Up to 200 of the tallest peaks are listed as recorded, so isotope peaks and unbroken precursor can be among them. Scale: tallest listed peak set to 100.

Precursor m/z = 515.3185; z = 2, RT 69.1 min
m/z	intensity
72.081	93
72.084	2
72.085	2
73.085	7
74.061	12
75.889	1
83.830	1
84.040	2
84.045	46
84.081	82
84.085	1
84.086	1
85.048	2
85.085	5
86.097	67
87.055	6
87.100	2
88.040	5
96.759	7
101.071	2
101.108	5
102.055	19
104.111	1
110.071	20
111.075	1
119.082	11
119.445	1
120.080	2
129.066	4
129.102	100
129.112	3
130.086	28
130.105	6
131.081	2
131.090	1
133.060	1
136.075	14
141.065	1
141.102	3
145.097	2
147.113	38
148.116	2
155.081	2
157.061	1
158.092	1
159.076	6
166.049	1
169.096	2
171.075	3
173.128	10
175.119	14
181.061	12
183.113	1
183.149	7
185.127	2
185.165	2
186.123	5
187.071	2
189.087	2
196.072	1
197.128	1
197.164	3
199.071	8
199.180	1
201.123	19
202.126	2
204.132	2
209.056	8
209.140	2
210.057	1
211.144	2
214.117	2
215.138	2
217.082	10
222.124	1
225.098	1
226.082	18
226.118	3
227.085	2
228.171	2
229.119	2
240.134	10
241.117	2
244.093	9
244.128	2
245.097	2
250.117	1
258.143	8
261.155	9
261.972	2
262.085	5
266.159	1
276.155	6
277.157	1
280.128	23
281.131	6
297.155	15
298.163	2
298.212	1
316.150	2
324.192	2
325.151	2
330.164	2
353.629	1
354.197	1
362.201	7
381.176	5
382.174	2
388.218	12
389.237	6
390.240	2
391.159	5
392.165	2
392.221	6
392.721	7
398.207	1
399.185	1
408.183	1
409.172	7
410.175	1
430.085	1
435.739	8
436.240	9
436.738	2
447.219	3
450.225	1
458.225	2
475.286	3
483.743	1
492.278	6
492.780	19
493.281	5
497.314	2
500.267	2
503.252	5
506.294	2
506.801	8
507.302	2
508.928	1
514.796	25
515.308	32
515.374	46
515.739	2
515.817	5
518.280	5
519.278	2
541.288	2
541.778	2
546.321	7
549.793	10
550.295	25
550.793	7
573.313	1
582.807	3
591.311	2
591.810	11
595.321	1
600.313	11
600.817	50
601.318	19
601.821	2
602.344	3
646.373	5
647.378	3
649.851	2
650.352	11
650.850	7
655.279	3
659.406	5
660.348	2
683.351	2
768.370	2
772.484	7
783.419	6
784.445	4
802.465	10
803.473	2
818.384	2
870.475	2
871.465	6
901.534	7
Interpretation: KEILAITNK
Certainty: 99%
Modified residues: none
Elemental formula: C46H84N12O14
Calculated monoisotopic mass: 1028.6230 Da
Matched intensity: 35%
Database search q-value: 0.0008
Precursor neutral mass: 1028.622 Da
Order taken from the database: none
Marked peaks:
74.061  imm. T
84.045  imm. E-H2O
84.081  imm. K-NH3
86.097  imm. L/I
87.055  imm. N
87.100  imm. L/I isotope
101.108  a1
102.055  imm. E
129.102  y1-H2O
130.086  y1-NH3
130.105  y1-H2O isotope
131.090  y1-NH3 isotope
147.113  y1
148.116  y1 isotope
240.134  b2-H2O
241.117  b2-NH3
244.128  y2-NH3
258.143  b2
261.155  y2
354.197  b3-NH3
362.201  y3
475.286  y4
506.801  precursor-NH3++
507.302  precursor-NH3++ isotope
546.321  y5
659.406  y6
772.484  y7
901.534  y8

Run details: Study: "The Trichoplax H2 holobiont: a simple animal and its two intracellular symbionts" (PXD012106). Organism: Trichoplax sp. H2. Digestion enzyme: trypsin. Instrument: Q Exactive, HCD.